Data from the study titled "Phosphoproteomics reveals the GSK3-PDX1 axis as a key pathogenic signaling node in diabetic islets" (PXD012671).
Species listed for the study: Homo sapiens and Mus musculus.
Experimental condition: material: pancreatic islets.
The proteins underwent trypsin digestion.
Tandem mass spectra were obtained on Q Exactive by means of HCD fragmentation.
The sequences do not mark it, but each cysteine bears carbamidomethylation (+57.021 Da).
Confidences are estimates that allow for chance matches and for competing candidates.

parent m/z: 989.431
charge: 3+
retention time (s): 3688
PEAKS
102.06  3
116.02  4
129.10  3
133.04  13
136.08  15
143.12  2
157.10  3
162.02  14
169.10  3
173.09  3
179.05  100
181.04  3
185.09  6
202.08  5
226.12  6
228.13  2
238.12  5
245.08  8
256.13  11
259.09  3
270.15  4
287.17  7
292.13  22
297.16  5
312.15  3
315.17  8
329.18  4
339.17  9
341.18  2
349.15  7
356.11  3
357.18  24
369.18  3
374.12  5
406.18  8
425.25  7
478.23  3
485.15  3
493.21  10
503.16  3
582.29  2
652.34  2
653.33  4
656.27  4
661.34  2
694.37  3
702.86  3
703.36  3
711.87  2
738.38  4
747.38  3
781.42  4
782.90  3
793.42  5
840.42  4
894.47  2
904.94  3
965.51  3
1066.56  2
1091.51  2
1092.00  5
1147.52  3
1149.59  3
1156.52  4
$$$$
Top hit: SPATPQAKPDGVTATAADEEEDEYSGGLC, confident
Calculated mass: 2965.2771 Da | Matched intensity: 83% | Bond coverage: 19 of 28 | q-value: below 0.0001 | Protein match: Gamma-soluble NSF attachment protein (NAPG, Q99747) | Location: 284-312 | Precursor neutral mass: 2965.271 Da | Order taken from the database: S1-P2, P5-Q6, P9-V12, T13-A14, E20-E23
Labelled peaks:
102.06	immonium E
133.04	immonium C(cam)
136.08	immonium Y
157.10	a2
169.10	int. PA
173.09	int. AT
179.05	y1
185.09	b2
202.08	int. SGG
226.12	int. PQ
228.13	a3
238.12	b3-H2O
245.08	int. DE
256.13	b3
259.09	int. EE
270.15	int. PAT
292.13	y2
297.16	int. PQA
315.17	int. ATAA
329.18	a4
339.17	b4-H2O
341.18	int. KPD
349.15	y3
356.11	int. DEE-H2O
357.18	b4
374.12	int. DEE
406.18	y4
425.25	int. PQAK
493.21	y5
503.16	int. DEEE
582.29	b6
652.34	b14-H2O^2
653.33	b7
656.27	y6
661.34	b14^2
702.86	b15-H2O^2
703.36	b15-H2O^2 iso1
711.87	b15^2
738.38	b16-H2O^2
747.38	b16^2
781.42	b8
782.90	b17^2
840.42	b18^2
904.94	b19^2
1149.59	b12